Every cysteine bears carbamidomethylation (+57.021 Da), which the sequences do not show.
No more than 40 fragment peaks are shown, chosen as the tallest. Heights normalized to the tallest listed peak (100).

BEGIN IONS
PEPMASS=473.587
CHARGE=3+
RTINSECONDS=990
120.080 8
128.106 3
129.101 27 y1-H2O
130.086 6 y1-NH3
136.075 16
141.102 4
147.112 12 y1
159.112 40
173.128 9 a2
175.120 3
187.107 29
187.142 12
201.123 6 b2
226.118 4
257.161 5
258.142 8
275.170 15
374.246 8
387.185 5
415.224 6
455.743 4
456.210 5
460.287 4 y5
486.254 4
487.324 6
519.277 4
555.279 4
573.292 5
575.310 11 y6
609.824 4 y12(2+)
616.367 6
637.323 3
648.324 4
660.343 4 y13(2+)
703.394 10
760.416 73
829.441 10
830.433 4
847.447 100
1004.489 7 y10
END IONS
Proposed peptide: VTTLNESVDGAGKK
Assignment confidence: 90%
Mods: none
Molecular formula: C59H103N17O23
Calculated mass: 1417.7413 Da
Intensity explained: 18%
Cleavages seen: 6 of 13
Taxon: Caenorhabditis elegans

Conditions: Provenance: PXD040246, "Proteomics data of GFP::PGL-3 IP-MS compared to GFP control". Biological source: Caenorhabditis elegans. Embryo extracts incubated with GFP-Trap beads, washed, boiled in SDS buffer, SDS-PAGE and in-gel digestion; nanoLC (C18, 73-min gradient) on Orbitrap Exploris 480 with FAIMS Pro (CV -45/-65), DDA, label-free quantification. Sample details: material: embryos; treatment: heat stress (26 °C); extract: GFP-Trap immunoprecipitation. Protein digestion was performed with trypsin. Instrument used: Orbitrap Exploris 480. Fragmentation used: HCD.